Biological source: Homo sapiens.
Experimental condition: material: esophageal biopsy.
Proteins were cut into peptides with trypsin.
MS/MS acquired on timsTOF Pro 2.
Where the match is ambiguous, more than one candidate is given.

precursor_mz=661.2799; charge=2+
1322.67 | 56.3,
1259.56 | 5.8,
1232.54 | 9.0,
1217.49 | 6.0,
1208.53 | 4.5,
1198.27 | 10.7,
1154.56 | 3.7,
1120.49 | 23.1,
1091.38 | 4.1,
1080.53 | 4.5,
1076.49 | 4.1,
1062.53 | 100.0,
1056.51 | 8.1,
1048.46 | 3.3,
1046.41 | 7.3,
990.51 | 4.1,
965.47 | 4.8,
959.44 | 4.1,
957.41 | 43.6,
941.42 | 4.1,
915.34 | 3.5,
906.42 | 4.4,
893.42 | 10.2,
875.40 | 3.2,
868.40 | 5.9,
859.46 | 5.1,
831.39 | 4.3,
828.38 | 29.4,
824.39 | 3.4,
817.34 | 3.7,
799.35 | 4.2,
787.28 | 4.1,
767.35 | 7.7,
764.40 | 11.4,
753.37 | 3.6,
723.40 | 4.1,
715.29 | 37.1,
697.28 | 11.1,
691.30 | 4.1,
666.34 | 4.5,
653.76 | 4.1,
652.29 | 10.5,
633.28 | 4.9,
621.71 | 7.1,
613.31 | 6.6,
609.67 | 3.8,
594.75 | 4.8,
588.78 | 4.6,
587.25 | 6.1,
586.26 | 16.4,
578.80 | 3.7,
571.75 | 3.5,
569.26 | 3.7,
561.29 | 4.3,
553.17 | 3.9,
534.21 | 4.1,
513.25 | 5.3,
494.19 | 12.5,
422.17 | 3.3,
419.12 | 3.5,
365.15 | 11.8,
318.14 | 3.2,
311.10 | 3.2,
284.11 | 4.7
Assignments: y4 (586.26), y5 +E (715.29), y6 +I (828.38), y7 +E (957.41), y8 +Y (1120.49), b3 +NSY (365.15), b4 +E (494.19), b8 (1046.41), y5-H2O (697.28)
Proposed peptide: NSYEIEYM(ox)EK
Match confidence: confident
PTMs: oxidation on M8
Theoretical neutral mass: 1320.5544 Da
Precursor error: -6.9 ppm
Matched intensity: 31%
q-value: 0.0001
From protein: Transforming acidic coiled-coil-containing protein 2 (TACC2, O95359)
Position in protein: 2521-2530
Organism: Homo sapiens
Residues whose order the peaks leave open: N1-S2, Y7-M8, E9-K10